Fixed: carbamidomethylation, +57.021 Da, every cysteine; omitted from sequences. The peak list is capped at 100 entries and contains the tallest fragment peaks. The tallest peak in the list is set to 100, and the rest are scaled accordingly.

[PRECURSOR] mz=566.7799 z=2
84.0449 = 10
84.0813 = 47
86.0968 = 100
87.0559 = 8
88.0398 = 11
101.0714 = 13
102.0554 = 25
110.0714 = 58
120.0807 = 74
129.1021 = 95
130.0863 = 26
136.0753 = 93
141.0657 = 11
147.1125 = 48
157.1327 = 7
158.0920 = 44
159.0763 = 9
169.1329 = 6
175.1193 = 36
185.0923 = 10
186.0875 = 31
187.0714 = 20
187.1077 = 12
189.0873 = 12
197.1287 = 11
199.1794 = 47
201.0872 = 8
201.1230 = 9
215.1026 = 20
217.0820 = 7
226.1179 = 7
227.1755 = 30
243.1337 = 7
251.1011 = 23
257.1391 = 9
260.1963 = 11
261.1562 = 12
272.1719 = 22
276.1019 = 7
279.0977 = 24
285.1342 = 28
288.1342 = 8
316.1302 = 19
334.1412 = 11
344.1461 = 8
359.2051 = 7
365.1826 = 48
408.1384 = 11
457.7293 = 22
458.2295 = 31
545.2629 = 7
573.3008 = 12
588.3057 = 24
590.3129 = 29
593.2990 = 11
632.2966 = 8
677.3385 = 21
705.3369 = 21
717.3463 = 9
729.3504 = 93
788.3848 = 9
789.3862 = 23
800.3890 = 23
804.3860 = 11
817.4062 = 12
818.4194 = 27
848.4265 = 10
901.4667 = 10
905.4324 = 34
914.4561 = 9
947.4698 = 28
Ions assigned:
ion	m/z
y1 +K	147.1125
y2 +L	260.1963
y5 +SQD	590.3129
y6 +D	705.3369
y7 +I	818.4194
y8 +E	947.4698
b2 +NA	186.0875
y1-H2O	129.1021
y1-NH3	130.0863
a1	87.0559
a2	158.0920
imm. E-H2O	84.0449
imm. K-NH3	84.0813
imm. L/I	86.0968
imm. D	88.0398
imm. Q	101.0714
imm. E	102.0554
Match: NAEIDSQDLK
Posterior probability: 99%
Alternative assignments: -
Chemical formula: C46H77N13O20
Theoretical neutral mass: 1131.5408 Da
Precursor mass error: +3.9 ppm
Explained intensity: 34%
Bond coverage: 6 of 9
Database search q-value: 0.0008
From protein: Uncharacterized protein (100677823, A0A7M7GDX1)
Residues: 127-136
Species: Nasonia vitripennis
Precursor neutral mass: 1131.545 Da
Residues whose order the peaks leave open: N1-A2, S6-D8
Probably mixed in: LLTSEGEVQR [z=2] - y1 175.1193, b2 227.1755, y5 588.3057, y6 717.3463, y7 804.3860, y8 905.4324

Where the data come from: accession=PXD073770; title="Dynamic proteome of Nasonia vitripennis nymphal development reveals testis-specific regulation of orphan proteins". Sample from Nasonia vitripennis. Digestion was done with trypsin. Acquired on Q Exactive HF.